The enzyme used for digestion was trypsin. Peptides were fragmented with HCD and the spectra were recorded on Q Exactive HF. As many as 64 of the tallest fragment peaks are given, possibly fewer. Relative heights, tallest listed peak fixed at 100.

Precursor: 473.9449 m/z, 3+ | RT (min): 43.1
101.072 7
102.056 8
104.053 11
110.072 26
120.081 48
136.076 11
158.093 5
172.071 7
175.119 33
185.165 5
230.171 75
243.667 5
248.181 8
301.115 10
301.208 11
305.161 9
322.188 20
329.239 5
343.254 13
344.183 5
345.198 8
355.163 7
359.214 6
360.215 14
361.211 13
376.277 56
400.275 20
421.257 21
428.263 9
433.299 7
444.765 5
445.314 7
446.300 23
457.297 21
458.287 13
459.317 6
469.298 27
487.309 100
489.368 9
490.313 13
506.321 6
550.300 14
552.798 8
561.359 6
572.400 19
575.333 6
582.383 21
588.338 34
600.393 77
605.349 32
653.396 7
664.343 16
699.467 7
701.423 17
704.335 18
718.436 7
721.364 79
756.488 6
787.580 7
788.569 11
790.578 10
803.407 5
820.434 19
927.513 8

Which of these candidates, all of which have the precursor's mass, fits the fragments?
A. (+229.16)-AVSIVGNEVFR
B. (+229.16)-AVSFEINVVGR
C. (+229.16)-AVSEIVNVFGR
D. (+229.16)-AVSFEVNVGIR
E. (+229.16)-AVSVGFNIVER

The answer is A, (+229.16)-AVSIVGNEVFR. b and y ions with a match: 13 for A, 4 for B, 4 for C, 4 for D and 4 for E.

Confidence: 99%
Peaks accounted for: 487.309: b(3)+, 721.364: y(6)+, 600.393: b(4)+, 230.171: intact tag, 120.081: imm. F, 175.119: y(1)+, 469.298: b(3)-H2O+, 421.257: y(3)+, 582.383: b(4)-H2O+, 322.188: y(2)+, 400.275: b(2)+, 572.400: a(4)+, 820.434: y(7)+, 704.335: y(6)-NH3+, 664.343: y(5)+, 550.300: y(4)+, 301.208: b(1)+, 301.115: int. GNE, 305.161: y(2)-NH3+, 102.056: imm. E, 172.071: int. GN, 699.467: b(5)+, 459.317: a(3)+, 756.488: b(6)+, 803.407: y(7)-NH3+, 158.093: y(1)-NH3+
Likely co-fragmented peptide: (+229.16)-VQMLIDNK(+229.16) (3+), giving 376.277: y(1)+, 457.297: b(2)+, 588.338: b(3)+, 605.349: y(3)+, 701.423: b(4)+, 718.436: y(4)+